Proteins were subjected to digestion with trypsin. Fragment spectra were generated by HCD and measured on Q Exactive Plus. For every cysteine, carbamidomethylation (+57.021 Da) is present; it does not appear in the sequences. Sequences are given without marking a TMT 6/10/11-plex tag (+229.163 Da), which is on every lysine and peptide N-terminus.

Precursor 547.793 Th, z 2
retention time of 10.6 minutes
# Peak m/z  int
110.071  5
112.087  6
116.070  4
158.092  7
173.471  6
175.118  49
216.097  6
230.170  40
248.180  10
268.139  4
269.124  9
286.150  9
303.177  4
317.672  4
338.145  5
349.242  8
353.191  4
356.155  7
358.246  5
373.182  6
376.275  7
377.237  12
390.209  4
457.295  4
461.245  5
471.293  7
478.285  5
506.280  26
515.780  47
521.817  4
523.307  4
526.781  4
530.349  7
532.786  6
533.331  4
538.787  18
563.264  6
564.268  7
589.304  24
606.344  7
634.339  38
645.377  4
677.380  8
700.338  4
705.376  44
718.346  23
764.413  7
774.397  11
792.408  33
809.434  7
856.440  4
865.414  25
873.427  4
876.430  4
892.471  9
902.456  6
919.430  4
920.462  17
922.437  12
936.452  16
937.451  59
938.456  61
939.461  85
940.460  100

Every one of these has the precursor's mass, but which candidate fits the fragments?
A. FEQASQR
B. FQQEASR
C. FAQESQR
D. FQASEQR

Option: A; peptide: FEQASQR. Matching the b and y ions to the spectrum gives 12 for A, 4 for B, 8 for C and 6 for D.

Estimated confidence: very high, 99%
Ions assigned: 112.09 immonium R-NH3 | 158.09 y1-NH3 | 175.12 y1 | 230.17 whole tag | 286.15 y2-NH3 | 303.18 y2 | 349.24 a1 | 373.18 y3-NH3 | 377.24 b1 | 390.21 y3 | 461.25 y4 | 478.29 a2 | 506.28 b2 | 538.79 prec-H2O^2+ | 589.30 y5 | 606.34 a3 | 634.34 b3 | 677.38 a4 | 700.34 y6-H2O | 705.38 b4 | 718.35 y6 | 764.41 a5 | 774.40 b5-H2O | 792.41 b5 | 892.47 a6 | 902.46 b6-H2O | 920.46 b6